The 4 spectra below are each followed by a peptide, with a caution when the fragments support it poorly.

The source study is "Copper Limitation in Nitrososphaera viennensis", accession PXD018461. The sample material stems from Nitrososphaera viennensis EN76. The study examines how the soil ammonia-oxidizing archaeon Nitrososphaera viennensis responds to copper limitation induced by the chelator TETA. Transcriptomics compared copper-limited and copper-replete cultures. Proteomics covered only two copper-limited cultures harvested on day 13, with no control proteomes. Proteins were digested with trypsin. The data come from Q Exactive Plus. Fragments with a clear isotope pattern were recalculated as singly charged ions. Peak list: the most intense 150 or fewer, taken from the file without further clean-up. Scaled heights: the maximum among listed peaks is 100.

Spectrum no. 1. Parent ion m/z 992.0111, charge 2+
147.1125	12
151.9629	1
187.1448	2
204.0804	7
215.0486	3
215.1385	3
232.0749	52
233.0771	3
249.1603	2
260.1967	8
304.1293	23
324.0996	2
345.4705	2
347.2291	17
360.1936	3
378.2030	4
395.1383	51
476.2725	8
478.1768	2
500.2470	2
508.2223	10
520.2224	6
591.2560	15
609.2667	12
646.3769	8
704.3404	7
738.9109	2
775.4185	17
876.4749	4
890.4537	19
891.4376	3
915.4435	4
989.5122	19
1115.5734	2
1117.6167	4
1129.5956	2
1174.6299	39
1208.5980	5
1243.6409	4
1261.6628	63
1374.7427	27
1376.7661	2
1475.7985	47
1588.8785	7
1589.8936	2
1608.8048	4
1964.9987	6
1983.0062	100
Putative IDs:
1. AC[+57.0215]YLTLSGKVDEGLESLK	99%
Marked peaks:
147.1125	y1
187.1448	LT-CO internal
204.0804	a2
215.1385	LT internal
232.0749	b2
233.0771	b2 iso1
260.1967	y2
324.0996	C[+57.0215]Y internal
347.2291	y3
360.1936	YLT-H2O internal
378.2030	YLT internal
395.1383	b3
476.2725	y4
508.2223	b4
591.2560	b5-H2O
609.2667	b5
646.3769	y6
704.3404	b6-H2O
775.4185	y7
876.4749	y16 2+
890.4537	y8
989.5122	y9
1117.6167	y10
1174.6299	y11
1208.5980	b11
1261.6628	y12
1374.7427	y13
1475.7985	y14
1588.8785	y15
1589.8936	y15 iso1
1983.0062	precursor

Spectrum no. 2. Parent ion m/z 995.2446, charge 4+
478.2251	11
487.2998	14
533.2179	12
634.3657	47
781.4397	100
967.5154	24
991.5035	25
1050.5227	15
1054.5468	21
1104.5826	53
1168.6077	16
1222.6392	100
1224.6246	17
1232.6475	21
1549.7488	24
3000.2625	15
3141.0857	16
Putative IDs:
1. LANRIEMYLQESGFEVAFSKDPTEPASWFFIQAR	90%
Marked peaks:
487.2998	y4
634.3657	y5
781.4397	y6
967.5154	y7
991.5035	b8
1054.5468	y8
1104.5826	b9
1222.6392	y10
1232.6475	b10

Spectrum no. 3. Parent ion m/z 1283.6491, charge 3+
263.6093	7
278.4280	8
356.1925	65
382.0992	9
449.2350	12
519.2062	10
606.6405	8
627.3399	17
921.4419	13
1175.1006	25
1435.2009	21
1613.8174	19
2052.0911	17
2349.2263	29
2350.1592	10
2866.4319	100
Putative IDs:
1. IQNLTGLQDPYEEPLSPDLIVYTAKETIEESTNK	60%
2. something else	40%
Marked peaks:
356.1925	b3
449.2350	y4
519.2062	PYEE internal
627.3399	b6
921.4419	y8
2866.4319	y25

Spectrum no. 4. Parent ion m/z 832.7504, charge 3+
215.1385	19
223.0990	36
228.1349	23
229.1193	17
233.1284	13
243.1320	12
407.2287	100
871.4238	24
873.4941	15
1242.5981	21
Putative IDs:
1. GLQSIIDEVGEIEIETAEYPYK	60%
2. something else	40%
Marked peaks:
215.1385	EI-CO internal
229.1193	ID internal
243.1320	EI internal
407.2287	y3
871.4238	y7
1242.5981	y10